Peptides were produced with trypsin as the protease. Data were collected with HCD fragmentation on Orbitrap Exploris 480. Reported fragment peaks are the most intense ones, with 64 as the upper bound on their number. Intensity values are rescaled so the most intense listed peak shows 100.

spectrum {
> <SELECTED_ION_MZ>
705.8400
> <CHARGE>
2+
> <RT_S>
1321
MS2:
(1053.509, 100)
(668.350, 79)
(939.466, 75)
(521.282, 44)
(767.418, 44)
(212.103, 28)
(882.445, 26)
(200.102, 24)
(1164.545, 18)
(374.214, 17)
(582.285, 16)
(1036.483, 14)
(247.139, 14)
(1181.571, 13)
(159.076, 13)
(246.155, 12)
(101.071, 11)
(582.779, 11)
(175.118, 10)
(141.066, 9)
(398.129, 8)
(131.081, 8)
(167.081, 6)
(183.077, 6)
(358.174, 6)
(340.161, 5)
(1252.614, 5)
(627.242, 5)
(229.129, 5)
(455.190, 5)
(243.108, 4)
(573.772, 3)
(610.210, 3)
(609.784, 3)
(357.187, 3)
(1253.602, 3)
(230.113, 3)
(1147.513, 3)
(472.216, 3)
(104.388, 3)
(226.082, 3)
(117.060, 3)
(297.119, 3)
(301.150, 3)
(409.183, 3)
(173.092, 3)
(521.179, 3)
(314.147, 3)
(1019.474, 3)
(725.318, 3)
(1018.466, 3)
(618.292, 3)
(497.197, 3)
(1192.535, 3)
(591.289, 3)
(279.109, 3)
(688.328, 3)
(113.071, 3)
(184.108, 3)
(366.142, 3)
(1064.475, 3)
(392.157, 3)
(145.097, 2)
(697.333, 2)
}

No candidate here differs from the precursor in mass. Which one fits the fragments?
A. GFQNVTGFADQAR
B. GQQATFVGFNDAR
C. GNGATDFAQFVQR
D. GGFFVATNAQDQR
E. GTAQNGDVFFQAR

E: GTAQNGDVFFQAR.

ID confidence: 0.99
Fragment assignments: 175.12 -> y(1), 246.16 -> y(2), 374.21 -> y(3), 521.28 -> y(4), 668.35 -> y(5), 767.42 -> y(6), 882.45 -> y(7), 939.47 -> y(8), 1053.51 -> y(9), 1181.57 -> y(10), 591.29 -> y(10)^2, 1252.61 -> y(11), 159.08 -> b(2), 230.11 -> b(3), 358.17 -> b(4), 472.22 -> b(5), 229.13 -> y(2)-NH3, 357.19 -> y(3)-NH3, 1036.48 -> y(9)-NH3, 1164.55 -> y(10)-NH3, 582.29 -> y(10)-H2O^2, 582.78 -> y(10)-NH3^2, 618.29 -> y(11)-NH3^2, 141.07 -> b(2)-H2O, 212.10 -> b(3)-H2O, 340.16 -> b(4)-H2O, 455.19 -> b(5)-NH3, 627.24 -> b(7)-NH3, 725.32 -> b(8)-H2O, 1147.51 -> b(11)-H2O, 131.08 -> a(2), 697.33 -> prec-NH3^2, 145.10 -> int. TA-CO, 173.09 -> int. TA, 200.10 -> int. AQ, 243.11 -> int. QN, 301.15 -> int. TAQ, 314.15 -> int. AQN, 101.07 -> Q immonium